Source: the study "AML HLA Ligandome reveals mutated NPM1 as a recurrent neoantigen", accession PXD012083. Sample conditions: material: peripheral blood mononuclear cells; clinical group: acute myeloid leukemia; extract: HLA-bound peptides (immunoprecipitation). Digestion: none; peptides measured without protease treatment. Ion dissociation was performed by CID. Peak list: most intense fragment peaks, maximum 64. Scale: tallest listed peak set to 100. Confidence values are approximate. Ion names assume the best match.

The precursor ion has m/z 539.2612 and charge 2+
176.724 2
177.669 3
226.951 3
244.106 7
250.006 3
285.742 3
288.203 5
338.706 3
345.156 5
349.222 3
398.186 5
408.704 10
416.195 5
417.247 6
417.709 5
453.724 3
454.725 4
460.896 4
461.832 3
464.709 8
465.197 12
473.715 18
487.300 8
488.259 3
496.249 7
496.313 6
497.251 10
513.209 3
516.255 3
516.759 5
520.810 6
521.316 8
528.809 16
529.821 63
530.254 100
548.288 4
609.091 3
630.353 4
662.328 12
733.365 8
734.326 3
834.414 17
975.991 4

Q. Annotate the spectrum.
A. y2 +RI at 288.203, y3 +E at 417.247, y4 +M at 548.288, y5 +N at 662.328, y6 +A at 733.365, y7 +T at 834.414, y7^2 at 417.709, b2 +GW at 244.106, b3 +T at 345.156, b4 +A at 416.195, b8^2 at 473.715, y7-18^2 at 408.704, b4-18 at 398.186, b5-17 at 513.209, b8-18^2 at 464.709, b8-17^2 at 465.197, parent-18^2 at 530.254

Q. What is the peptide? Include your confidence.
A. GWTANMERI (confident)

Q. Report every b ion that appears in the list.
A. b2, b3, b4 and b8.